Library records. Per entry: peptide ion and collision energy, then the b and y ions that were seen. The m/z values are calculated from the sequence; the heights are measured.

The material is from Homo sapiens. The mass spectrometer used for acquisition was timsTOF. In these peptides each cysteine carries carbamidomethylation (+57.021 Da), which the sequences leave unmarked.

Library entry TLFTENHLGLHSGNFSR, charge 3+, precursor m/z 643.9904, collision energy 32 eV
262.151, int 34.6 (y2)
463.255, int 100.0 (b4)
580.284, int 30.7 (y5)
632.328, int 4.5 (b11²⁺)
667.316, int 16.8 (y6)
669.837, int 45.6 (y12²⁺)
734.358, int 66.8 (y13²⁺)
784.882, int 62.9 (y14²⁺)
804.375, int 46.5 (y7)
843.400, int 46.0 (b7)
858.416, int 45.6 (y15²⁺)
956.484, int 16.8 (b8)
1087.564, int 10.4 (y10)

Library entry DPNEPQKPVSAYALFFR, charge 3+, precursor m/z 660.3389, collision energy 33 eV
291.674, int 52.6 (y4²⁺)
322.187, int 82.0 (y2)
327.130, int 43.6 (b3)
456.173, int 80.1 (b4)
469.256, int 100.0 (y3)
582.340, int 73.1 (y4)
585.819, int 64.1 (y10²⁺)
649.866, int 44.2 (y11²⁺)
653.377, int 40.4 (y5)
681.284, int 68.0 (b6)
762.422, int 62.2 (y13²⁺)
809.379, int 26.3 (b7)
816.440, int 96.8 (y6)
826.943, int 57.7 (y14²⁺)
829.415, int 30.1 (b15²⁺)
883.965, int 21.8 (y15²⁺)
887.477, int 34.6 (y7)
974.509, int 36.5 (y8)
1073.578, int 48.1 (y9)
1092.532, int 11.5 (b10)
1170.631, int 23.1 (y10)
1397.670, int 12.8 (b13)

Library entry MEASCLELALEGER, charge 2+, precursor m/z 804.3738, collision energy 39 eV
261.090, int 63.9 (b2)
332.127, int 40.6 (b3)
361.183, int 100.0 (y3)
490.226, int 53.4 (y4)
579.190, int 7.5 (b5)
603.310, int 36.1 (y5)
674.347, int 34.6 (y6)
787.431, int 45.1 (y7)
916.473, int 41.4 (y8)
1029.557, int 56.4 (y9)
1189.588, int 60.2 (y10)
1347.657, int 45.1 (y12)

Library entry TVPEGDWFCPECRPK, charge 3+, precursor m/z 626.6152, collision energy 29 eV
393.700, int 36.3 (y6²⁺)
400.267, int 17.0 (y3)
473.715, int 62.1 (y7²⁺)
689.340, int 21.4 (y5)
726.313, int 100.0 (y11²⁺)
786.393, int 52.2 (y6)
790.835, int 61.0 (y12²⁺)
839.361, int 98.3 (y13²⁺)
946.423, int 27.5 (y7)
1093.492, int 23.1 (y8)

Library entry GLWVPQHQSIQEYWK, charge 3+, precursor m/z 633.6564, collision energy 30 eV
357.192, int 45.1 (b3)
456.261, int 18.6 (b4)
496.255, int 31.2 (y3)
609.799, int 38.0 (y9²⁺)
625.298, int 16.0 (y4)
673.828, int 38.8 (y10²⁺)
722.354, int 100.0 (y11²⁺)
771.889, int 14.3 (y12²⁺)
864.928, int 23.6 (y13²⁺)
866.441, int 18.1 (y6)
953.473, int 19.0 (y7)
1218.590, int 8.4 (y9)

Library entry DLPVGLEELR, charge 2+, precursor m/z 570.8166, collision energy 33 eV
288.203, int 25.7 (y2)
326.171, int 53.5 (b3)
417.246, int 74.3 (y3)
482.261, int 63.1 (b5)
546.288, int 44.4 (y4)
659.372, int 15.5 (y5)
716.394, int 100.0 (y6)
815.462, int 59.9 (y7)
912.515, int 73.8 (y8)

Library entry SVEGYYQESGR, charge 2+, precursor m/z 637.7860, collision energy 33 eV
319.172, int 65.3 (y3)
448.215, int 91.0 (y4)
536.235, int 48.6 (b5)
576.274, int 49.3 (y5)
739.337, int 38.9 (y6)
902.400, int 35.4 (y7)
959.422, int 13.9 (y8)
1088.464, int 100.0 (y9)

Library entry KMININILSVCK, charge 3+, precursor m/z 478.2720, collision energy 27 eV
307.143, int 37.2 (y2)
373.227, int 68.2 (b3)
406.212, int 68.2 (y3)
487.270, int 55.8 (b4)
493.244, int 60.2 (y4)
600.354, int 76.1 (b5)
606.328, int 100.0 (y5)
714.397, int 55.8 (b6)
827.481, int 43.4 (b7)
833.455, int 56.6 (y7)

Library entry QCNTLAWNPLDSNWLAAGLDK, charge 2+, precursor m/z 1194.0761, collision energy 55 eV
262.140, int 58.8 (y2)
403.139, int 78.4 (b3)
503.282, int 38.2 (y5)
504.187, int 87.3 (b4)
574.320, int 8.8 (y6)
617.271, int 100.0 (b5)
687.404, int 52.0 (y7)
688.308, int 58.8 (b6)

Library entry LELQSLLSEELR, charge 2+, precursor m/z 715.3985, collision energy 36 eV
243.134, int 100.0 (b2)
356.218, int 80.0 (b3)
484.277, int 62.6 (b4)
571.309, int 72.0 (b5)
633.320, int 62.6 (y5)
746.404, int 34.7 (y6)
859.488, int 77.3 (y7)
884.509, int 53.3 (b8)
946.520, int 41.3 (y8)
1074.579, int 68.0 (y9)
1187.663, int 98.7 (y10)

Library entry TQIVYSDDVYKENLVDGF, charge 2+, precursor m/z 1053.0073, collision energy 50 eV
230.114, int 92.2 (b2)
338.135, int 91.4 (y3)
343.198, int 100.0 (b3)
437.203, int 40.6 (y4)
442.266, int 60.9 (b4)
550.287, int 49.2 (y5)
605.329, int 51.6 (b5)
692.361, int 35.9 (b6)
807.388, int 68.0 (b7)
921.468, int 32.8 (y8)
922.415, int 37.5 (b8)
1021.484, int 50.8 (b9)
1084.531, int 33.6 (y9)
1183.599, int 20.3 (y10)
1413.653, int 29.7 (y12)
1441.685, int 56.2 (b12)
1663.749, int 32.8 (y14)

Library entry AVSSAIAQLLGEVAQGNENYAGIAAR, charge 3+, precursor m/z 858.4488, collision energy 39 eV
317.193, int 53.7 (y3)
361.203, int 48.5 (y7²⁺)
416.214, int 65.7 (b5)
487.299, int 29.9 (y5)
529.298, int 43.3 (b6)
558.336, int 47.8 (y6)
568.278, int 100.0 (y11²⁺)
632.307, int 69.4 (y12²⁺)
667.826, int 34.3 (y13²⁺)
721.399, int 44.0 (y7)
728.394, int 37.3 (b8)
835.442, int 36.6 (y8)
841.478, int 53.0 (b9)
954.562, int 37.3 (b10)
964.485, int 44.8 (y9)
1135.549, int 17.2 (y11)
1140.626, int 33.6 (b12)
1263.608, int 45.5 (y12)
1334.645, int 20.9 (y13)